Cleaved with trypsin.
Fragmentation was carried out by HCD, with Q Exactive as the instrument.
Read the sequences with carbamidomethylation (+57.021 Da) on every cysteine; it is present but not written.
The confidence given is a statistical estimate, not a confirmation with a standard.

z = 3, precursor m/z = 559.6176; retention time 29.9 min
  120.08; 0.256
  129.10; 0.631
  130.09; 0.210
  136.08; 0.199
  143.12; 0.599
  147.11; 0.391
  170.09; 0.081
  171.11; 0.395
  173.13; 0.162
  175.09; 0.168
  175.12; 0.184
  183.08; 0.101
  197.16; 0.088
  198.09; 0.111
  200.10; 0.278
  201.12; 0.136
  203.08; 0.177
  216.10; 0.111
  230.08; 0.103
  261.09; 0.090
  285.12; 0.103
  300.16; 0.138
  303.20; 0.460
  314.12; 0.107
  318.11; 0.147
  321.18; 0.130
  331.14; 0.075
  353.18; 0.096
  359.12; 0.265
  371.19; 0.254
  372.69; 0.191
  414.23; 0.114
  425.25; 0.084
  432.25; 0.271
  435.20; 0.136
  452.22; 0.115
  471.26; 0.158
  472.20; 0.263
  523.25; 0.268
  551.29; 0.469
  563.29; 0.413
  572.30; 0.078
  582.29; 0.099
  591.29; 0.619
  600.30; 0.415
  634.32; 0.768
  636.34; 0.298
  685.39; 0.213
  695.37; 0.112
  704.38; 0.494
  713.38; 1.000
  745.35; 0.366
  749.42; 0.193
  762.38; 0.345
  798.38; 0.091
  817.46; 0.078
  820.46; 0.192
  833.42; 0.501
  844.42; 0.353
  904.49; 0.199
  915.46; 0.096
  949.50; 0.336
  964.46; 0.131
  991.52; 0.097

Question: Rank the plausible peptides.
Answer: KINDEIMAQAMEGVK [firm]

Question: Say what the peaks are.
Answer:
129.10  y1-H2O
130.09  y1-NH3
147.11  y1
175.09  internal MA-CO
200.10  internal AQ
203.08  internal MA
230.08  internal ND
261.09  internal ME
303.20  y3
318.11  internal MEG
331.14  internal MAQ
359.12  internal NDE
372.69  y7-H2O^2
414.23  y4-H2O
432.25  y4
471.26  b4
472.20  internal INDE
563.29  y5
572.30  a5
582.29  b5-H2O
600.30  b5
634.32  y6
685.39  a6
695.37  b6-H2O
713.38  b6
745.35  y7-NH3
762.38  y7
833.42  y8
844.42  b7
915.46  b8
964.46  y9
Likely interfering peptide: AVEAILAMSSK [z=2] - b2 171.11, b3 300.16, y3 321.18, b4 371.19, y4 452.22, y5 523.25, y6 636.34, y7 749.42, y8 820.46, y9 949.50